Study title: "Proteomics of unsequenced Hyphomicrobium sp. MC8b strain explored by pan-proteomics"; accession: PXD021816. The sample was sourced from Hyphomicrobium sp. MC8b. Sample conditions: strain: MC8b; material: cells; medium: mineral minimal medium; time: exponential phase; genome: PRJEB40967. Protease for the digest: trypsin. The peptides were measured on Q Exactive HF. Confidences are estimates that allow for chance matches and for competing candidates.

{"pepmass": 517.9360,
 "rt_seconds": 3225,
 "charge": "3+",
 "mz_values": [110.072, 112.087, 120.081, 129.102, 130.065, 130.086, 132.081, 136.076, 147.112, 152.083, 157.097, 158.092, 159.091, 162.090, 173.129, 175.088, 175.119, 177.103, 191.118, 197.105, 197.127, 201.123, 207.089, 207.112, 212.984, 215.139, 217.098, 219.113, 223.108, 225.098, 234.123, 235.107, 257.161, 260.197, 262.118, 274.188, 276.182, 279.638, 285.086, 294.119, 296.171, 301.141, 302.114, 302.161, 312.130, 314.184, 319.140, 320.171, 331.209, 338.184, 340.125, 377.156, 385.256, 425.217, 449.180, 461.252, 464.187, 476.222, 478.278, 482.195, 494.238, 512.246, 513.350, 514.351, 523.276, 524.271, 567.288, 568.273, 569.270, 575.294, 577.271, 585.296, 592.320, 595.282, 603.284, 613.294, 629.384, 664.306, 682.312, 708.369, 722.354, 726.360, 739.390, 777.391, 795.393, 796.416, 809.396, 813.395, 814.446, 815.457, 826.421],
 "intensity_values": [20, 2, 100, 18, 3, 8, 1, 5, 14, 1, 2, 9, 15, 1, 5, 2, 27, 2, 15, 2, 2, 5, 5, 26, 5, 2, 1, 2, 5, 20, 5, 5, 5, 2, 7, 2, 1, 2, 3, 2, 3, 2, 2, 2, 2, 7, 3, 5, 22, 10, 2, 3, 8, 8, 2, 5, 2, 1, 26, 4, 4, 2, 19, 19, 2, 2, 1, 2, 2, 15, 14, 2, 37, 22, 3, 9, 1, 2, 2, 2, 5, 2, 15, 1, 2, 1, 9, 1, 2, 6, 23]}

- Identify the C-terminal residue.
  R = arginine.

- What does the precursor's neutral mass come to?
  1550.786 Da, i.e. (m/z − 1.00728) × 3.

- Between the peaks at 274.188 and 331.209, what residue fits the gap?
  The spacing comes out at 57.021. That corresponds to glycine (G), residue mass 57.021.

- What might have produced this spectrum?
  LSHSSTISFNFGVR
P(correct): 0.99

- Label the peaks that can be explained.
  110.072 Imm-H, 112.087 Imm-R-17, 120.081 Imm-F, 129.102 int. GV-28, 157.097 int. GV, 158.092 y1-17, 173.129 a2, 175.119 y1, 197.105 int. SH-28, 197.127 int. TI-18, 201.123 b2, 207.089 int. SH-18, 207.112 int. SF-28, 215.139 int. TI, 217.098 int. SF-18, 225.098 int. SH, 234.123 int. FN-28, 235.107 int. SF, 257.161 y2-17, 262.118 int. FN, 274.188 y2, 294.119 int. SHS-18, 312.130 int. SHS, 314.184 y3-17, 319.140 int. NFG, 320.171 b3-18, 331.209 y3, 338.184 b3, 425.217 b4, 461.252 y4-17, 478.278 y4, 494.238 b5-18, 512.246 b5, 575.294 y5-17, 585.296 a6, 592.320 y5, 595.282 b6-18, 613.294 b6, 708.369 b7-18, 739.390 y6, 795.393 b8-18, 809.396 y7-17, 826.421 y7

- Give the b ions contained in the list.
  b2, b3, b4, b5 and b6.

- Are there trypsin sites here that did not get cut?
  Zero missed sites.

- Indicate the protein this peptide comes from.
  Protoporphyrinogen oxidase (SAMN04488557_2103, A0A1I7NGM7, Hyphomicrobium facile), residues 274 to 287.